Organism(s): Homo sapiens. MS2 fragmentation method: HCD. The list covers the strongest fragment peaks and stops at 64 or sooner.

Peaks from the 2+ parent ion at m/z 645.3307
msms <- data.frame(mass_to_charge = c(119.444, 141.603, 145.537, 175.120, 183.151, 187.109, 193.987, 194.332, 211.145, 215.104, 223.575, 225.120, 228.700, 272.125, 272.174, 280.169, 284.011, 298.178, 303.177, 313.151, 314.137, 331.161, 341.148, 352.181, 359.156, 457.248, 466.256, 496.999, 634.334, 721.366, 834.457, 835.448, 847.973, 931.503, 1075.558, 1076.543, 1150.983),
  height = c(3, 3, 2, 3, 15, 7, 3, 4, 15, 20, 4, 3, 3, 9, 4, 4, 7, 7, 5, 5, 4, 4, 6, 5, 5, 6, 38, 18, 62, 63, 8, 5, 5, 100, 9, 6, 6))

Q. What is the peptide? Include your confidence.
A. VDGSPLSPSFQR
Conf.: 99%
Other contenders: none

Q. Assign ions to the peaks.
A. 175.120 y1 | 183.151 internal PL-CO | 187.109 a2 | 211.145 internal PL | 215.104 b2 | 272.125 b3 | 280.169 internal SPL-H2O | 298.178 internal SPL | 303.177 y2 | 331.161 a4 | 341.148 b4-H2O | 352.181 y6-H2O++ | 359.156 b4 | 457.248 y8-H2O++ | 466.256 y8++ | 634.334 y5 | 721.366 y6 | 834.457 y7 | 931.503 y8 | 1075.558 y10